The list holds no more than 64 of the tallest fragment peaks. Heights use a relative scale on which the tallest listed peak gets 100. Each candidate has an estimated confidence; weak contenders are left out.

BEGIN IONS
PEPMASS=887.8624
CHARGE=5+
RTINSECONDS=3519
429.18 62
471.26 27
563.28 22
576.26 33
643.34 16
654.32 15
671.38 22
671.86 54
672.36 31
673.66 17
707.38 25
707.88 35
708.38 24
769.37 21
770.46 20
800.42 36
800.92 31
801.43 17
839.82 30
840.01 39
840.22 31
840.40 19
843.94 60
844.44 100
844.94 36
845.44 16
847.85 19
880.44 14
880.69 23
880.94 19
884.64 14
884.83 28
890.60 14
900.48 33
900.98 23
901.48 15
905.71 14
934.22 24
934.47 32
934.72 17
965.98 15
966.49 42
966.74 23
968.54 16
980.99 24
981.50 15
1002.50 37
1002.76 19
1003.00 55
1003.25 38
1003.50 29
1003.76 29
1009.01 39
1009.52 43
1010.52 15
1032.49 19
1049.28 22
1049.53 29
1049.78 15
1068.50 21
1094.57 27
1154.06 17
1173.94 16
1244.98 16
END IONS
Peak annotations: 471.26 y4 | 671.38 y6 | 643.34 y11^2 | 671.86 y12^2 | 707.38 y13^2 | 843.94 y15^2 | 1009.01 y18^2 | 1094.57 y20^2 | 1173.94 y32^3 | 429.18 b3 | 576.26 b4 | 1068.50 b18^2 | 1154.06 b20^2 | 654.32 y6-NH3 | 800.42 y14^2 or b6-H2O | 900.48 y16^2 or b7-NH3
Shortlist:
  LEWFQNVESMLNHHLSGLLGLGC[+57.0215]LSWAGHQIHVSLPINK | secure, 99%
PTMs: carbamidomethylation on C23
Formula: C201H308N56O54S2
Monoisotopic mass: 4434.2518 Da
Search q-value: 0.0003
Source protein: Photosystem I P700 chlorophyll a apoprotein A1 (psaA, P19430)
Protein positions: 188-226
Measured neutral mass: 4434.276 Da

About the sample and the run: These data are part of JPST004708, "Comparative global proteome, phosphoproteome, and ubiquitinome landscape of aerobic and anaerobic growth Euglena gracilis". In terms of species, the sample is from Euglena gracilis. The sample: strain: NIES-48; material: cells; treatment: aerobic; medium: nitrogen-free modified Cramer-Myers medium pH 3.5; extract: K-epsilon-GG ubiquitin remnant peptide enrichment; method: timsTOF HT, 60 min gradient, DDA. The digesting enzyme was trypsin. The fragment scans are low resolution (about ±0.5 m/z).